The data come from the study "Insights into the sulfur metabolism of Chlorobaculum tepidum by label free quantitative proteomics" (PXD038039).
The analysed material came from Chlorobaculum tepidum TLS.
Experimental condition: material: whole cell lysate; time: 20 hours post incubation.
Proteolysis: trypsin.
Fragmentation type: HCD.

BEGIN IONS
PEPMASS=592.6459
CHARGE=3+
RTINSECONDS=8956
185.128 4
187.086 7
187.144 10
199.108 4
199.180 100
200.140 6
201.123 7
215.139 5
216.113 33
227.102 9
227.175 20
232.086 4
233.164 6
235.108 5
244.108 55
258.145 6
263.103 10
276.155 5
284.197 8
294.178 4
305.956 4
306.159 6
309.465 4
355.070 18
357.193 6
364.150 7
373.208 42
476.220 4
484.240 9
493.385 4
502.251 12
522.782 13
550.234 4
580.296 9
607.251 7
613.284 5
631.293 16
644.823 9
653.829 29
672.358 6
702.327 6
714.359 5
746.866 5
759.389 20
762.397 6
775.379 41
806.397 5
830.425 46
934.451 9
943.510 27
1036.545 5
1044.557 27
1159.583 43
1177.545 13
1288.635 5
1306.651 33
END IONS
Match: LLGWFDTIAKEEPEK (confidence 0.99)
Modifications: none
Calculated monoisotopic mass: 1774.9142 Da
Precursor mass error: +1.0 ppm
Matched intensity: 85%
Neutral mass: 1774.916 Da
Stretches of unproven order: E14-K15
Peaks accounted for: 276.155 is y(2) | 373.208 is y(3) | 502.251 is y(4) | 631.293 is y(5) | 759.389 is y(6) | 830.425 is y(7) | 943.510 is y(8) | 1044.557 is y(9) | 522.782 is y(9)(2+) | 1159.583 is y(10) | 580.296 is y(10)(2+) | 1306.651 is y(11) | 653.829 is y(11)(2+) | 746.866 is y(12)(2+) | 775.379 is y(13)(2+) | 227.175 is b(2) | 284.197 is b(3) | 258.145 is y(2)-H2O | 484.240 is y(4)-H2O | 613.284 is y(5)-H2O | 1288.635 is y(11)-H2O | 644.823 is y(11)-H2O(2+) | 714.359 is b(6)-H2O | 199.180 is a(2) | 185.128 is IA internal | 187.144 is TI-CO internal | 199.108 is EP-CO internal | 200.140 is AK internal | 215.139 is TI internal | 216.113 is GW-CO internal | 227.102 is EP internal | 235.108 is FD-CO internal | 244.108 is GW internal | 263.103 is FD internal | 357.193 is LGW internal | 364.150 is FDT internal | 550.234 is WFDT internal